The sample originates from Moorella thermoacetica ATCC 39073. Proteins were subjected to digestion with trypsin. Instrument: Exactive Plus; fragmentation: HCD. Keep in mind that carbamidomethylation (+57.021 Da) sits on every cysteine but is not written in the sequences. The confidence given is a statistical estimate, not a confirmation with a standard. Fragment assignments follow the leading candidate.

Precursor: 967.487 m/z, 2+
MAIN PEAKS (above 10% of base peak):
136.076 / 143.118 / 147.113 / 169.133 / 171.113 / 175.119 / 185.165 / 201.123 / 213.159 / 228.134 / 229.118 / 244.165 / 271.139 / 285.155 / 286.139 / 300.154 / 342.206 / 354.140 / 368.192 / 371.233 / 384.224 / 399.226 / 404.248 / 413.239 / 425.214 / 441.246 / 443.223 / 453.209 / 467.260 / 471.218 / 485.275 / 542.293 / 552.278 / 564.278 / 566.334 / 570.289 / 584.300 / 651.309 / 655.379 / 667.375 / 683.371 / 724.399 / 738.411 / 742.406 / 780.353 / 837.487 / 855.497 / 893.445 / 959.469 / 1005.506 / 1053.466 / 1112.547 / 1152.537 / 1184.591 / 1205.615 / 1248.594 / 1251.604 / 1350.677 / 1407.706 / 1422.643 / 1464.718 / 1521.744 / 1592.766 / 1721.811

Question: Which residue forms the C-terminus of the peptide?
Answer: It is lysine (K).

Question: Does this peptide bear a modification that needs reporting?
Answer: Modifications to report: none.

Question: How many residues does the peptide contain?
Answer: 19 residues long.

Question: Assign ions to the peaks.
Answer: 147.113: y1+ +K | 404.248: y4+ +SGI | 564.278: y5+ +C | 651.309: y6+ +S | 780.353: y7+ +E | 893.445: y8+ +L | 1053.466: y9+ +C | 1152.537: y10+ +V | 1251.604: y11+ +V | 1350.677: y12+ +V | 1407.706: y13+ +G | 1464.718: y14+ +G | 1521.744: y15+ +G | 1592.766: y16+ +A | 1721.811: y17+ +E | 213.159: b2+ +LV | 342.206: b3+ +E | 413.239: b4+ +A | 584.300: b7+ +GGG | 683.371: b8+ +V | 185.165: a2+ | 655.379: a8+ | 143.118: int. GI-CO | 171.113: int. GI | 201.123: int. VE-CO | 229.118: int. VE | 271.139: int. GGGV | 300.154: int. VEA

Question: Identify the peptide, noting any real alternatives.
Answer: {"LVEAGGGVVVCLESCSGIK": 0.99}

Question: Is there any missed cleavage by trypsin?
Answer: No missed sites.

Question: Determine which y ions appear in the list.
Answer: y1, y4, y5, y6, y7, y8, y9, y10, y11, y12, y13, y14, y15, y16 and y17.

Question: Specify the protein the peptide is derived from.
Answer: 2-hydroxyglutaryl-CoA dehydratase, D-component (Moth_1446, Q2RII3), residues 256 to 274 (shared; other genes: 1).

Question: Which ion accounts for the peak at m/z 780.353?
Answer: The identity of the m/z 780.353 peak is y7+: the last 7 residues (ESCSGIK), charge 1+.